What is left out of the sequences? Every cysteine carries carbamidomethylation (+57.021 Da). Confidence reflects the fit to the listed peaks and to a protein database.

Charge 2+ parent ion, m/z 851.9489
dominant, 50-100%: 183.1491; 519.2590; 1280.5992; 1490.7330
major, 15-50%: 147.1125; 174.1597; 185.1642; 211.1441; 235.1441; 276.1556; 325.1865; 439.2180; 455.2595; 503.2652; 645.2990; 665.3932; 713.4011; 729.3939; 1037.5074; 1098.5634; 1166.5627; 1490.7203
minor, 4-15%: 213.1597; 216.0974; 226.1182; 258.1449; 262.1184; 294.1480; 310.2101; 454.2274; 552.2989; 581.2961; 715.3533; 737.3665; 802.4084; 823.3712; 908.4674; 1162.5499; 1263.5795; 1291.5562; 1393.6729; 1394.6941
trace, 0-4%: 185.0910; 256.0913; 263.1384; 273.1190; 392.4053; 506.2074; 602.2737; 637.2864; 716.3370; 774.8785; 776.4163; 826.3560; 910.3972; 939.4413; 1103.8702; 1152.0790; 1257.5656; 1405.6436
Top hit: VLPINEEDQLLYEK, probability 99%
PTMs: none
Molecular formula: C77H123N17O26
Monoisotopic mass: 1701.8825 Da
Error: +0.4 ppm
Bond coverage: 12 of 13
Protein: Cathepsin F (tag-196, O16454)
Observed mass: 1701.883 Da
Identified fragments: y(1) 147.11; int. LP-CO 183.15; a(2) 185.16; int. LP 211.14; b(2) 213.16; y(2)-H2O 258.14; y(2) 276.16; b(3) 310.21; int. PIN 325.19; y(3) 439.22; int. PINE 454.23; y(8) 2+ 519.26; y(4) 552.30; y(5) 665.39; y(12)-NH3 2+ 737.37; y(6)-NH3 776.42; y(13) 2+ 802.41; y(7) 908.47; y(8) 1037.51; y(9) 1166.56; y(10)-NH3 1263.58; y(10) 1280.60; y(11) 1393.67; y(12) 1490.73

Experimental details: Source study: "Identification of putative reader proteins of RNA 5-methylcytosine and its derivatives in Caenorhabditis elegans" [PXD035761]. Taxonomy: Caenorhabditis elegans. Sample conditions: material: whole worm lysate, RNA bait pulldown; time: gravid adult; medium: NGM plates with E. coli HB101. The protein sample was treated with trypsin for digestion. Instrument for these spectra: Q Exactive. The software merged each recognised isotope cluster into one peak at charge 1.